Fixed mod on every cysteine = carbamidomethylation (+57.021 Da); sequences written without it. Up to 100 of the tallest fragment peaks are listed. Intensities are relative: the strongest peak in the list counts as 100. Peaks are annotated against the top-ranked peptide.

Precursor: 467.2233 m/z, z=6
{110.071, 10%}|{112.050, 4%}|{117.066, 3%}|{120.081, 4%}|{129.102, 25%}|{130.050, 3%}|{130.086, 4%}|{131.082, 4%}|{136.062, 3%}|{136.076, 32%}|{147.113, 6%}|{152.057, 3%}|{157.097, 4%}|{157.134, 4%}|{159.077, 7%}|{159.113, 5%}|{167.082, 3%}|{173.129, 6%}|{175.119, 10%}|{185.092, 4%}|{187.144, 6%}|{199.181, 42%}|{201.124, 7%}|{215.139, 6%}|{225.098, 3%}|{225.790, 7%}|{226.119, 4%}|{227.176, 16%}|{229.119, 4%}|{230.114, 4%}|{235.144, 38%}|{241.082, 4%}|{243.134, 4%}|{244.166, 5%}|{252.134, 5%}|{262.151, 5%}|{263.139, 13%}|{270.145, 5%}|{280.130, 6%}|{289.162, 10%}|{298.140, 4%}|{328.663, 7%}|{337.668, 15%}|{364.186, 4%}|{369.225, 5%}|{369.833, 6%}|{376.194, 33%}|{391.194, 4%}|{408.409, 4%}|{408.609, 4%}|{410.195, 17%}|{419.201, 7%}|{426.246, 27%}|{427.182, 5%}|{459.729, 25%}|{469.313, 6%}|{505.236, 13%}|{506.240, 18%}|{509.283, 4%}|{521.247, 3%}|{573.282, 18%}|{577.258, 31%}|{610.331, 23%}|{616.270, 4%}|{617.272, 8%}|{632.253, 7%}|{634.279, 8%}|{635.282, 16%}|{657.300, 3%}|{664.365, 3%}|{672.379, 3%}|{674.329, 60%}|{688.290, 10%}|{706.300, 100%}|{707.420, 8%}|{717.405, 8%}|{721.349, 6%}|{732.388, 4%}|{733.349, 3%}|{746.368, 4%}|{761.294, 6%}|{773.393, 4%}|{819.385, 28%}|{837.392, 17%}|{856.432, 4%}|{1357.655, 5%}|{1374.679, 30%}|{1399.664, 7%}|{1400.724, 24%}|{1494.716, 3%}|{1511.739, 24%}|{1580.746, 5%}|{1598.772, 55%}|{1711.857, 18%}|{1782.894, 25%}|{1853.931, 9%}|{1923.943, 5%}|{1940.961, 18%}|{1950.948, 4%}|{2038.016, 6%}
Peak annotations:
y1: 175.12
y12: 1374.68
y13: 1511.74
y14: 1598.77
y15: 1711.86
y15(2+): 856.43
y16: 1782.89
y17: 1853.93
y18: 1940.96
y19: 2038.02
b6: 632.25
b7: 761.29
y12-NH3: 1357.66
y13-NH3: 1494.72
y18-NH3: 1923.94
b13-H2O(2+): 635.28
a2: 117.07
parent(2+): 1399.66
int. SAA: 230.11
int. YRPC: 577.26
immonium H: 110.07
immonium Y: 136.08
Proposed sequence: GSDKDEEPSAALSHGQGYRPCGRPAR
Est. probability: 90%
Mods: only the fixed ones
Calculated monoisotopic mass: 2797.2950 Da
Precursor mass error: +0.4 ppm
Backbone bonds with an ion: 10 of 25
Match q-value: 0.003
Protein match: Seipin (Bscl2, A0A0R4J225)
Organism: Mus musculus
Order not fixed by the main ion series: G1-E6, G15-A25

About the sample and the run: The sample was obtained from Mus musculus. The sample: material: testis; genotype: wild type; time: adult; extract: immunoprecipitate. The protein sample was treated with trypsin for digestion. Instrument used: Q Exactive. Fragment peaks have been charge-reduced to 1+ wherever their charge could be determined.